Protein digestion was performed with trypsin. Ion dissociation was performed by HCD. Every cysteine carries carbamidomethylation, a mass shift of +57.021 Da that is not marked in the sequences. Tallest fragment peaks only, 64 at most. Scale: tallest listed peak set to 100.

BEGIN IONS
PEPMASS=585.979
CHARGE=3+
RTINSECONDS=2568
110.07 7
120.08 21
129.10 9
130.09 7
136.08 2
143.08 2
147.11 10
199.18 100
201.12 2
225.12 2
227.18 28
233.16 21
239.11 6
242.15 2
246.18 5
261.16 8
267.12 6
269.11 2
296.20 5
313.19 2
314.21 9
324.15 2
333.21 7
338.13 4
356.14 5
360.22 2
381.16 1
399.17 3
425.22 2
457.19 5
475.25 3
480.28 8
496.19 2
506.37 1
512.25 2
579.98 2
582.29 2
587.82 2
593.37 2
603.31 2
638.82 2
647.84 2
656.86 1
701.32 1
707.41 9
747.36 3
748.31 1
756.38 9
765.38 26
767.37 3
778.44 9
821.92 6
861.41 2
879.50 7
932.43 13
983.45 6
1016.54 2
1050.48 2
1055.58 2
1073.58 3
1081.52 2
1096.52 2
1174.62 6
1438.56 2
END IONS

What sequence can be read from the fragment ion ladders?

The precursor has m/z 585.979 and charge 3+, which gives a neutral mass of 1754.915 Da.

For the y series, read from the C-terminus and start from water plus a proton (19.018):
y1 147.11: +128.09 = K
y2 246.18: +99.07 = V
y3 333.21: +87.03 = S
y4 480.28: +147.07 = F
y5 593.37: +113.09 = L/I
y6 707.41: +114.04 = N
y7 778.44: +71.03 = A
y8 879.50: +101.06 = T
y9 1016.54: +137.04 = H
y10 1073.58: +57.04 = G
y11 1174.62: +101.04 = T
Intact peptide (MH+) less the final y ion: 581.30 = a stretch of undetermined residues

b ions: N-terminus first, starting mass one proton (1.007):
b2 227.18: +226.17 = tentatively L/I + L/I
b3 314.21: +87.03 = S

Across the two ladders, b 314.21 to the complement of y 1174.62: 268.10 = tentatively H + M, order unknown

Putting the steps together: (226.17 Da)S(268.10 Da)TGHTANLFSVK. This is not a full sequence. L stands for leucine or isoleucine, which have the same mass.

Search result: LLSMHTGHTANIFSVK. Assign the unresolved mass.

Gap 226.17 -> LL (226.168)
Gap 268.10 -> MH (268.099)
Calculated mass 1754.914 Da; observed 1754.915 Da.

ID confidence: high
Ions assigned: y1 at 147.11; y2 at 246.18; y3 at 333.21; y4 at 480.28; y5 at 593.37; y6 at 707.41; y7 at 778.44; y8 at 879.50; y9 at 1016.54; y10 at 1073.58; y11 at 1174.62; y11(2+) at 587.82; y14(2+) at 765.38; y15(2+) at 821.92; b2 at 227.18; b3 at 314.21; b11(2+) at 582.29; b12(2+) at 638.82; y1-H2O at 129.10; y1-NH3 at 130.09; y10-H2O at 1055.58; y12-NH3(2+) at 647.84; y14-H2O(2+) at 756.38; b3-H2O at 296.20; b14-NH3(2+) at 747.36; a2 at 199.18; p-H2O(3+) at 579.98; LS internal at 201.12; IF-CO internal at 233.16; HT internal at 239.11; IF internal at 261.16; MH internal at 269.11; SMH-H2O internal at 338.13; SMH internal at 356.14; SMHT internal at 457.19; imm. H at 110.07; imm. F at 120.08